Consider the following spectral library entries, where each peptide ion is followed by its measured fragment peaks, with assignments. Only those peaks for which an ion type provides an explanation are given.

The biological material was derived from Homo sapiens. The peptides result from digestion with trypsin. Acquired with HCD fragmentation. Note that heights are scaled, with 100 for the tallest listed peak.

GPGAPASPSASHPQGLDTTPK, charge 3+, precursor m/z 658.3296
141.103	11	AP-CO internal
155.082	22	b2
169.098	16	AP internal
212.103	68	b3
226.119	10	PQ internal
226.155	10	y2-H2O
244.166	57	y2
255.146	100	a4
283.141	53	b4
446.262	16	y4
480.220	6	PSASH internal
511.252	8	PQGLD internal
547.292	7	y10++
718.362	37	y14++
731.392	7	y7
761.880	21	y15++
762.379	22	y15++ M+1
797.398	12	y16++
797.899	13	y16++ M+1
836.922	10	y17-H2O++
845.924	80	y17++
956.506	45	y9
1093.562	6	y10
1180.590	7	y11
1435.723	9	y14
Reliability: secure, 99%

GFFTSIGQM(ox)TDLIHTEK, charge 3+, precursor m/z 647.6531
147.113	34	y1
173.129	35	SI-CO internal
177.103	100	a2
186.089	14	GQ internal
201.124	21	SI internal
205.098	37	b2
249.123	17	y4-NH3++
258.146	13	y2-H2O
276.156	11	y2
377.204	28	y3
496.251	15	y4-H2O
514.263	53	y4
636.309	12	y11-NH3++
644.813	29	y11++
701.358	15	y12++
740.436	16	y6
744.872	12	y13++
745.376	13	y13++ M+1
855.460	18	y7
956.504	29	y8
1039.547	16	y9-CH4SO
1103.546	19	y9
1224.622	14	y11-CH4SO
1288.620	21	y11
Reliability: secure, 99%